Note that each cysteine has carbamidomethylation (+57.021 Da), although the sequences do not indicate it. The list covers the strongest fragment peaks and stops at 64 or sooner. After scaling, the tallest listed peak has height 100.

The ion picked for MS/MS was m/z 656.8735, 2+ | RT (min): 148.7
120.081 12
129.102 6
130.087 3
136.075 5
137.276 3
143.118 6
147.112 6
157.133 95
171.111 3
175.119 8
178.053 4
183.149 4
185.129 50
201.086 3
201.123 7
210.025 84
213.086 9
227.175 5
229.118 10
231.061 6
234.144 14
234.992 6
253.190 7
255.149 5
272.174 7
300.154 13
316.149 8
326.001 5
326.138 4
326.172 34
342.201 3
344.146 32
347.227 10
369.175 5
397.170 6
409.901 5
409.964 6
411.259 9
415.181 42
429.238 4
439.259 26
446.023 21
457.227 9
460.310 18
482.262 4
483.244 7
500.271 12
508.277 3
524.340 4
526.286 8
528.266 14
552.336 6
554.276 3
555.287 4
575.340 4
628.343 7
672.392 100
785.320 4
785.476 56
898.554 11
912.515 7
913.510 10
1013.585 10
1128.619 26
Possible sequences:
- ALEDVLPDLLSK (prob. 75%)
- ALDEVLPDLLSK (prob. 25%)
Assignments for the first candidate:
120.081 12 n/a
129.102 6 y1-H2O
130.087 3 y1-NH3
136.075 5 n/a
137.276 3 n/a
143.118 6 n/a
147.112 6 y1
157.133 95 a2
171.111 3 n/a
175.119 8 n/a
178.053 4 n/a
183.149 4 n/a
185.129 50 b2
201.086 3 n/a
201.123 7 int LS
210.025 84 n/a
213.086 9 int PD
227.175 5 int LL
229.118 10 int DL
231.061 6 n/a
234.144 14 y2
234.992 6 n/a
253.190 7 n/a
255.149 5 n/a
272.174 7 n/a
300.154 13 n/a
316.149 8 n/a
326.001 5 n/a
326.138 4 n/a
326.172 34 int LPD
342.201 3 int DLL
344.146 32 int EDV
347.227 10 y3
369.175 5 n/a
397.170 6 n/a
409.901 5 n/a
409.964 6 n/a
411.259 9 n/a
415.181 42 n/a
429.238 4 n/a
439.259 26 n/a
446.023 21 n/a
457.227 9 int LEDV
460.310 18 y4
482.262 4 n/a
483.244 7 n/a
500.271 12 a5
508.277 3 n/a
524.340 4 n/a
526.286 8 int PDLLS
528.266 14 b5
552.336 6 n/a
554.276 3 n/a
555.287 4 n/a
575.340 4 y5
628.343 7 n/a
672.392 100 y6
785.320 4 n/a
785.476 56 y7
898.554 11 n/a
912.515 7 n/a
913.510 10 n/a
1013.585 10 n/a
1128.619 26 y10

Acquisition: The material is from Dreissena rostriformis bugensis. Recorded for this sample: material: digestive gland. Protease used: trypsin. Mass spectrometer used: Q Exactive HF-X.